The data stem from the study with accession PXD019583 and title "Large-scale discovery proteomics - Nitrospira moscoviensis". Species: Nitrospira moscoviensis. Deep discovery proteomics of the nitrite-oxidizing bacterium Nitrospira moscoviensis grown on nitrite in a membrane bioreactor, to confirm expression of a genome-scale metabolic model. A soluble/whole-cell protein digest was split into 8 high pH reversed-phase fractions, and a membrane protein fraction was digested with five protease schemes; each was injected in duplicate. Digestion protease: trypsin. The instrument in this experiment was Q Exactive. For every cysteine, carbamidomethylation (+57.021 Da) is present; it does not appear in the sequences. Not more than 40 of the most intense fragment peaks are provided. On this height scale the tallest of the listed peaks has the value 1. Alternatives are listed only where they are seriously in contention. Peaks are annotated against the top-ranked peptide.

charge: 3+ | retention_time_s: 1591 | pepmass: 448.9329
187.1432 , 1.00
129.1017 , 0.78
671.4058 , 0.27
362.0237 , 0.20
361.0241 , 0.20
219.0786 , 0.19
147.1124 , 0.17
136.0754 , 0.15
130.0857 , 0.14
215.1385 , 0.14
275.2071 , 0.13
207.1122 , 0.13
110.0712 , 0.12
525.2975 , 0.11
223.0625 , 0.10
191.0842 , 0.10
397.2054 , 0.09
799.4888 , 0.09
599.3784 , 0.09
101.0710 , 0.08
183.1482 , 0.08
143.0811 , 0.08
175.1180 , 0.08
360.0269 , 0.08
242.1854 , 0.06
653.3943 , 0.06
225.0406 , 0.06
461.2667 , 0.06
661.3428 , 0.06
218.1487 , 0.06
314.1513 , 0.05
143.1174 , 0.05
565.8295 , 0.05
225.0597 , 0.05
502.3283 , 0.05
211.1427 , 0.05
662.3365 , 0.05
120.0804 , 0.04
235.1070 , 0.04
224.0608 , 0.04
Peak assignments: 147.11 y1, 275.21 y2, 461.27 y4, 671.41 y6, 565.83 y10++, 215.14 b2, 129.10 y1-H2O, 130.09 y1-NH3, 653.39 y6-H2O, 187.14 a2, 397.21 int PIAD, 525.30 int PIADK
Proposed sequence: TLSMIKPIADKK
ID confidence: very high, 99%
Modified residues: none
Chemical formula: C60H109N15O17S
Calculated mass: 1343.7847 Da
Precursor mass error: -5.8 ppm
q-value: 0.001
Protein match: histidine kinase (NITMOv2_0714, A0A0K2G890)
Protein's organism: Nitrospira moscoviensis
Neutral mass: 1343.777 Da
Order not fixed by the main ion series: T1-L2, S3-K6, P7-I8, A9-D10